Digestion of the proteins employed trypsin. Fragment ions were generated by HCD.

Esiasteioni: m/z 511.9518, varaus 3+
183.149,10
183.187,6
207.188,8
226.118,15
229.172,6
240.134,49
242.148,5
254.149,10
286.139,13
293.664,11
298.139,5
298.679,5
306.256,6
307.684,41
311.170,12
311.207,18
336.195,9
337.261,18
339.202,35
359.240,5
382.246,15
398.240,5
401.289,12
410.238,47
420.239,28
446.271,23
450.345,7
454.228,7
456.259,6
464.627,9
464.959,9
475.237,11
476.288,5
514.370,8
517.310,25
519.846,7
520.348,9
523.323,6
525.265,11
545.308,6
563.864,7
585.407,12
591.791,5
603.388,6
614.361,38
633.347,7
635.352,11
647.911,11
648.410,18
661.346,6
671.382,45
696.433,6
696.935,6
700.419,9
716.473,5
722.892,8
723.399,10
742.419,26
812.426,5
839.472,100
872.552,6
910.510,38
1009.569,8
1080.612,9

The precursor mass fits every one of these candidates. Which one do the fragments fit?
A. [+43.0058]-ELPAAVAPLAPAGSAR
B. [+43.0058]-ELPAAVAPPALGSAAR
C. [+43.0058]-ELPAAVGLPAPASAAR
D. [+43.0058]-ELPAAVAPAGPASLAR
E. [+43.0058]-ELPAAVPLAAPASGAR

D, that is, [+43.0058]-ELPAAVAPAGPASLAR.

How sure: 0.99
Assigned peaks: 839.472 [y(9)], 240.134 [int(PAA)], 410.238 [int(PAAVA)], 671.382 [y(7)], 307.684 [y(6) 2+], 910.510 [y(10)], 614.361 [y(6)], 339.202 [int(PAAV)], 420.239 [y(9) 2+], 742.419 [y(8)], 517.310 [y(5)], 446.271 [y(4)], 226.118 [int(PAG)], 286.139 [b(2)], 525.265 [b(5)], 1080.612 [y(12)], 336.195 [y(7) 2+], 1009.569 [y(11)], 454.228 [b(4)], 359.240 [y(3)], 242.148 [int(AAV)], 298.679 [y(6)-H2O 2+]